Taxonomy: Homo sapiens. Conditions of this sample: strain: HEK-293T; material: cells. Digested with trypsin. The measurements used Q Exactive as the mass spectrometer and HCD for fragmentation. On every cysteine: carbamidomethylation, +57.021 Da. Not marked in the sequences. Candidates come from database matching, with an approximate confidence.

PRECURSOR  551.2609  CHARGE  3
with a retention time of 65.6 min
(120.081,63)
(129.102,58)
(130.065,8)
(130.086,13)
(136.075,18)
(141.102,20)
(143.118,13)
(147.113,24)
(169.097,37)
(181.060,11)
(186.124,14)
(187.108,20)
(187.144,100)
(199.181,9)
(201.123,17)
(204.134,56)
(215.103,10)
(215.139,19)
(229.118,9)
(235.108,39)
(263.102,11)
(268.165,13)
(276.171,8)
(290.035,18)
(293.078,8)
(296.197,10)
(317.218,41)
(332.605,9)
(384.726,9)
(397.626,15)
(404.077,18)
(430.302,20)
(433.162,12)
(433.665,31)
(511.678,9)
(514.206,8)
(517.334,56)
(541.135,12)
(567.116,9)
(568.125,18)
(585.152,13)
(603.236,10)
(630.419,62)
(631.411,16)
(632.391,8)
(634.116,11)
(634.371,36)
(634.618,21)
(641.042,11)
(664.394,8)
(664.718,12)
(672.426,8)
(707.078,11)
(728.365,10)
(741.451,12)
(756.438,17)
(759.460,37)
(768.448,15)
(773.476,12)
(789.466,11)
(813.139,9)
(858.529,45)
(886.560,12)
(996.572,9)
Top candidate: DFNHINVELSLLGK with an iron(III) ion in place of three protons (+52.911 Da); the site is not settled (90%)
Measured neutral mass: 1650.761 Da
Fragment annotation: immonium F = 120.081; y(6) = 630.419; y(1)-H2O = 129.102; y(5) = 517.334; y(2) = 204.134; y(8) = 858.529; y(3) = 317.218; y(7) = 759.460; y(1) = 147.113; y(2)-NH3 = 187.108; y(4) = 430.302; b(6)++ = 397.626; y(2)-H2O = 186.124; y(1)-NH3 = 130.086; y(7)-H2O = 741.451; b(8)++ = 511.678; b(4) = 567.116